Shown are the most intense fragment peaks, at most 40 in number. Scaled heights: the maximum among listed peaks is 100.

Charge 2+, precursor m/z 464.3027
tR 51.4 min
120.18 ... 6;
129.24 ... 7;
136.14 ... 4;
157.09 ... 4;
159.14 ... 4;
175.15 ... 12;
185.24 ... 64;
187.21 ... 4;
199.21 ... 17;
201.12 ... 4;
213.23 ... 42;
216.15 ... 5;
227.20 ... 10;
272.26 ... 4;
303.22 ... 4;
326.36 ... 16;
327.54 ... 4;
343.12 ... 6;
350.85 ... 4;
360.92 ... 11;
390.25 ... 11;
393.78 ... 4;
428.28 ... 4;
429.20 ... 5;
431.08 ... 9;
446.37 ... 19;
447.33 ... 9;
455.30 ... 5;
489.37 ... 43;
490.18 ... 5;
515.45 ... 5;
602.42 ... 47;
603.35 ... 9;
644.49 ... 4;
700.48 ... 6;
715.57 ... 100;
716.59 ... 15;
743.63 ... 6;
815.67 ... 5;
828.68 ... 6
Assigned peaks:
y1: 175.15
y2: 303.22
y3: 390.25
y4: 489.37
y5: 602.42
y6: 715.57
y7: 828.68
b2: 213.23
b3: 326.36
y1-H2O: 157.09
a2: 185.24
y4 M+1: 490.18
y5 M+1: 603.35
y6 M+1: 716.59
Peptide call: VILIVSQR
Estimated confidence: very strong
Calculated monoisotopic mass: 926.5913 Da | Mass error: -0.5 ppm | Matched intensity: 69% | Bonds covered: 7 of 7 | Species: Deinococcus radiodurans | Order not fixed by the main ion series: none

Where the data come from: Enzyme: trypsin. MS/MS fragmentation: HCD. Fragment tolerance: 0.5 m/z.